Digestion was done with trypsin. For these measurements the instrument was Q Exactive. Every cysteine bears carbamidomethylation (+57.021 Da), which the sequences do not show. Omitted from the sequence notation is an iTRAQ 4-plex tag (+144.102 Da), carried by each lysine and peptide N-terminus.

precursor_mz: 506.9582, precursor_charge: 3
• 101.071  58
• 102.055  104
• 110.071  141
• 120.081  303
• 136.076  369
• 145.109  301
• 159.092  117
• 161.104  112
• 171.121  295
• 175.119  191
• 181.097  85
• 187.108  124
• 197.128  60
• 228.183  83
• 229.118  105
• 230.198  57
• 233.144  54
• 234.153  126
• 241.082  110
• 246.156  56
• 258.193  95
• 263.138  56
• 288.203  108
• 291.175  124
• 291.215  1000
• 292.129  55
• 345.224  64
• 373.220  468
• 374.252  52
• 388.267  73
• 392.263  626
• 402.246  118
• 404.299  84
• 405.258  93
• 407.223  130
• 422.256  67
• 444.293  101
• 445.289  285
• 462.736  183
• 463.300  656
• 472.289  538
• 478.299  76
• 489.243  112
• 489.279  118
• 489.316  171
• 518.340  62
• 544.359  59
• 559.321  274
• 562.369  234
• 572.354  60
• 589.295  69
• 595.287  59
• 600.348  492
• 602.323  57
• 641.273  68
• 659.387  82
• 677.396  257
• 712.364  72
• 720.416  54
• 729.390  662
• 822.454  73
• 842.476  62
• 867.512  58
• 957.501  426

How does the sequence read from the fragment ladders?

Precursor neutral mass is 1517.853 Da (m/z 506.9582, charge state 3+).

y ladder as read from the C-terminus, with water plus a proton (19.018) as the base:
y1 291.215: +272.197 = K(+144.10)
y2 392.263: +101.048 = T
y3 463.300: +71.037 = A
y4 562.369: +99.069 = V
y5 677.396: +115.027 = D
Subtracting the last y ion from MH+: 841.46 = residues left unassigned

Starting from a proton (1.007), the b series reads from the N-terminus:
b1 258.193: +257.186 = L/I with the terminal +144.10
b2 373.220: +115.027 = D
b3 472.289: +99.069 = V
b4 600.348: +128.059 = Q
b5 729.390: +129.042 = E
b6 842.476: +113.086 = L/I
b7 957.501: +115.025 = D

matched_peptide = LDVQELDVATK; calculated_mass = 1517.854 Da. The ladders do not distinguish L from I.

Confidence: 0.99
Ion assignments:
291.215: y1 +K
392.263: y2 +T
463.300: y3 +A
562.369: y4 +V
677.396: y5 +D
258.193: b1 +L
373.220: b2 +D
472.289: b3 +V
600.348: b4 +Q
729.390: b5 +E
842.476: b6 +L
957.501: b7 +D
374.252: y2-H2O
445.289: y3-H2O
544.359: y4-H2O
659.387: y5-H2O
712.364: b5-NH3
230.198: a1
345.224: a2
444.293: a3
572.354: a4
229.118: internal LD
101.071: imm(Q)
102.055: imm(E)
145.109: tag ion